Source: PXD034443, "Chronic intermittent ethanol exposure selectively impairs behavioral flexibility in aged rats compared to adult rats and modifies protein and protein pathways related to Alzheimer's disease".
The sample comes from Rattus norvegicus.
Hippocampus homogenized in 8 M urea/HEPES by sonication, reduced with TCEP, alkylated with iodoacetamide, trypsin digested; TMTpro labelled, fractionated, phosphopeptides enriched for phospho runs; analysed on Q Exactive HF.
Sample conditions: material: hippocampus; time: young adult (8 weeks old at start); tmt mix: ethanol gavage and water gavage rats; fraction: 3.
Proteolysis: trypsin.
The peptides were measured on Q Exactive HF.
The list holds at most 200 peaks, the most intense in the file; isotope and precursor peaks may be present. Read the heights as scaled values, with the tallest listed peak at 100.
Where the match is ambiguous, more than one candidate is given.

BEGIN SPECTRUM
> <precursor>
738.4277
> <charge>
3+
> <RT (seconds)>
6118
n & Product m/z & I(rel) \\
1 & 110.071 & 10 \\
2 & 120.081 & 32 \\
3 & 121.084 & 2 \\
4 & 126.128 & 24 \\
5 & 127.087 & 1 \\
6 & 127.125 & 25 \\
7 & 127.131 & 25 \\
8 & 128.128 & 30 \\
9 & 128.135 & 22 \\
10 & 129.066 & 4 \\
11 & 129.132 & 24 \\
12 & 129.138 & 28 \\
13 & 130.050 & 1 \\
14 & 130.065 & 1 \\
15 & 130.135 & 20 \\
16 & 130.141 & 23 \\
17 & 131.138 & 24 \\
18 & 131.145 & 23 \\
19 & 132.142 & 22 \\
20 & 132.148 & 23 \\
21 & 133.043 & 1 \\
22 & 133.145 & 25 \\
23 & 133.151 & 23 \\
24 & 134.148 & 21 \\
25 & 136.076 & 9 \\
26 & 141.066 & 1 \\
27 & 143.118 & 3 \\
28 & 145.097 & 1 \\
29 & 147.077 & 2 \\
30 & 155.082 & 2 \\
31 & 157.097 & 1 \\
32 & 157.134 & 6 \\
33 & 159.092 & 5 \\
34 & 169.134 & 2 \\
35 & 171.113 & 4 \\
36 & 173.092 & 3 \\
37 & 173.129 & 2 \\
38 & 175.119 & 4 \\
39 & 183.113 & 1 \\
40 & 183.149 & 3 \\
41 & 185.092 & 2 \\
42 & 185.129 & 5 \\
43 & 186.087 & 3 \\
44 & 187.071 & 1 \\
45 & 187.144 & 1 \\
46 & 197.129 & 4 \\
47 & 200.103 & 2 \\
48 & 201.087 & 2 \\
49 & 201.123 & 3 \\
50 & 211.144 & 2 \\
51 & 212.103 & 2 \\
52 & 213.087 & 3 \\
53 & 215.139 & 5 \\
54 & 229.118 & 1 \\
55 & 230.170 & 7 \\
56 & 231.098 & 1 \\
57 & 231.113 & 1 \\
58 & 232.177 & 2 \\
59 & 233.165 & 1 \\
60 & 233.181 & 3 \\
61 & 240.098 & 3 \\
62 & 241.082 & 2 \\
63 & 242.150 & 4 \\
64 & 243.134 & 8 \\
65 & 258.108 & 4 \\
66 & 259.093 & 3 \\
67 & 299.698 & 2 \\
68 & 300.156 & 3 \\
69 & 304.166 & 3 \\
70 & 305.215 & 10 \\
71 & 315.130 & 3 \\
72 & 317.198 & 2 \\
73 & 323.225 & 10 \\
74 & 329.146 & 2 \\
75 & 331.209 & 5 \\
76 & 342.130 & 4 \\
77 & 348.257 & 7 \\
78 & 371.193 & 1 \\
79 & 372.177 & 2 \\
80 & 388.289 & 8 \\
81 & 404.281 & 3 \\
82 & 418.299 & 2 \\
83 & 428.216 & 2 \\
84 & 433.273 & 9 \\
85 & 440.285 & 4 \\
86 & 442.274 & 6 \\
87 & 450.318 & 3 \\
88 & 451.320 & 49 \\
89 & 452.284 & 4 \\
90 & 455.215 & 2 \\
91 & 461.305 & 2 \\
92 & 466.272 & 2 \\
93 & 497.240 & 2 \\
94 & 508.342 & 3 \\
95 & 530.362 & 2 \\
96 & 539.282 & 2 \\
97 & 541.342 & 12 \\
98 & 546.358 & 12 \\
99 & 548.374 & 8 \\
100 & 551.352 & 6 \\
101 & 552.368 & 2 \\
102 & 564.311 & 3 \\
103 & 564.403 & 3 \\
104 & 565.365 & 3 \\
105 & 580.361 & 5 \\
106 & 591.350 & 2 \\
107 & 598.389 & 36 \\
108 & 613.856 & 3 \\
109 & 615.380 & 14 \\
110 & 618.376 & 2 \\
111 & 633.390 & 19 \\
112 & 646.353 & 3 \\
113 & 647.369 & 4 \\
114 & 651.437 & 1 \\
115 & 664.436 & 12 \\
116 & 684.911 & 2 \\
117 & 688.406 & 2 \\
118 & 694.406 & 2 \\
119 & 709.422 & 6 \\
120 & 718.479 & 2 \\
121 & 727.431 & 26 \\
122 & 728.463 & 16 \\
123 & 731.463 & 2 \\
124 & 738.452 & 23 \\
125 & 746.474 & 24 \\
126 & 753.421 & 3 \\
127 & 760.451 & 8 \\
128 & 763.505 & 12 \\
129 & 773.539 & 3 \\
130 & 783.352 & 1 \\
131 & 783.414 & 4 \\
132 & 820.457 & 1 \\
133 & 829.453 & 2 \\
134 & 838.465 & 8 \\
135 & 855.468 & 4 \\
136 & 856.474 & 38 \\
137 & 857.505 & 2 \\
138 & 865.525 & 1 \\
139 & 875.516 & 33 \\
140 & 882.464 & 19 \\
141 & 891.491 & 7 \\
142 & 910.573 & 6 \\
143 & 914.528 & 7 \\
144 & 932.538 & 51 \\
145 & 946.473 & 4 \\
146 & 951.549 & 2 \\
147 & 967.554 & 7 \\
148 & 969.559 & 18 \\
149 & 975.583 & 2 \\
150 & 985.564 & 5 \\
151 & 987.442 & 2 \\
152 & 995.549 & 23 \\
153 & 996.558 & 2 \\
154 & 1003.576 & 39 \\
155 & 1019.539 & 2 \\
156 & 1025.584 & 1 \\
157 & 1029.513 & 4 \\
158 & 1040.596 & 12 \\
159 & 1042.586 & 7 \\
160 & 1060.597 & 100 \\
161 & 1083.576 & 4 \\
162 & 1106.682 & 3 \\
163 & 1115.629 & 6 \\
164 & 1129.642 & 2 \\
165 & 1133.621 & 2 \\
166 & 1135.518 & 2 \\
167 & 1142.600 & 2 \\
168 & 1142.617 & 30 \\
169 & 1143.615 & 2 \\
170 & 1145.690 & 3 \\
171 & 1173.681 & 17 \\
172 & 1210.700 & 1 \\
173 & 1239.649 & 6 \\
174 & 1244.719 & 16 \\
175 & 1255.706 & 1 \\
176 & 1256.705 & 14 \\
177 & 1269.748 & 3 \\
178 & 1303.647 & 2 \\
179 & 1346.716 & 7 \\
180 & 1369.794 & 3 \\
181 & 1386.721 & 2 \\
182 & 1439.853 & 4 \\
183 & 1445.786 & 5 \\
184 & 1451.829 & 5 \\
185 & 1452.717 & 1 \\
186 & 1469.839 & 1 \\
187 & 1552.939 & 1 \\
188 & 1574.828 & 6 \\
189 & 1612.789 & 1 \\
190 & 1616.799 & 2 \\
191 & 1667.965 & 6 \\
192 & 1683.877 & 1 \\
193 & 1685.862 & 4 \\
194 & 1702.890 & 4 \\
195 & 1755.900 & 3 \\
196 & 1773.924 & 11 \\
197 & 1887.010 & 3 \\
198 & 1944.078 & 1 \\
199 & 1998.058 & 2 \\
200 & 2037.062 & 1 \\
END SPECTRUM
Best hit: [TMTpro]-QLSLEGAGLAIEEFK[TMTpro]
Assignment confidence: confident
Modified residues: a TMTpro tag on the N-terminus and a TMTpro tag on K15; Calculated monoisotopic mass: 2212.2600 Da; Mass error: +0.6 ppm; Matched intensity: 67%; Bond coverage: 14 of 14; Organism: Rattus norvegicus; Measured neutral mass: 2212.261 Da; Residues whose order the peaks leave open: none
Fragment annotation: 451.320 [y1+ +K[TMTpro]], 598.389 [y2+ +F], 299.698 [y2++], 727.431 [y3+ +E], 856.474 [y4+ +E], 969.559 [y5+ +I], 1040.596 [y6+ +A], 1210.700 [y8+ +GL], 433.273 [b1+ +[TMTpro]-Q], 546.358 [b2+ +L], 633.390 [b3+ +S], 746.474 [b4+ +L], 875.516 [b5+ +E], 932.538 [b6+ +G], 1003.576 [b7+ +A], 1060.597 [b8+ +G], 1173.681 [b9+ +L], 1244.719 [b10+ +A], 709.422 [y3-H2O+], 838.465 [y4-H2O+], 951.549 [y5-H2O+], 615.380 [b3-H2O+], 728.463 [b4-H2O+], 857.505 [b5-H2O+], 914.528 [b6-H2O+], 985.564 [b7-H2O+], 1042.586 [b8-H2O+], 718.479 [a4+], 975.583 [a7+], 1145.690 [a9+], 129.066 [internal GA], 143.118 [internal GL-CO], 157.134 [internal LA-CO], 171.113 [internal GL], 173.129 [internal LS-CO], 183.113 [internal LS-H2O], 185.129 [internal LA], 186.087 [internal GAG], 187.071 [internal EG], 201.123 [internal LS], 215.139 [internal LE-CO], 231.098 [internal EE-CO], 240.098 [internal EGA-H2O], 241.082 [internal EE-H2O], 242.150 [internal AGL], 243.134 [internal LE], 258.108 [internal EGA], 259.093 [internal EE], 300.156 [internal LEG], 315.130 [internal EGAG], 371.193 [internal LEGA], 372.177 [internal IEE], 120.081 [F immonium], 305.215 [cleaved tag], 126.128 [reporter], 127.125 [reporter], 127.131 [reporter], 128.128 [reporter], 128.135 [reporter], 129.132 [reporter], 129.138 [reporter], 130.135 [reporter], 130.141 [reporter], 131.138 [reporter], 131.145 [reporter], 132.142 [reporter], 132.148 [reporter], 133.145 [reporter], 133.151 [reporter], 134.148 [reporter], 121.084 [F immonium M+1]
Apparently also in the isolation window: [TMTpro]-LDNLMLELDGTENK[TMTpro] (3+, m/z 738.40): 565.365 [y2+], 647.369 [b3+], 694.406 [y3+], 760.451 [b4+], 891.491 [b5+], 1133.621 [b7+]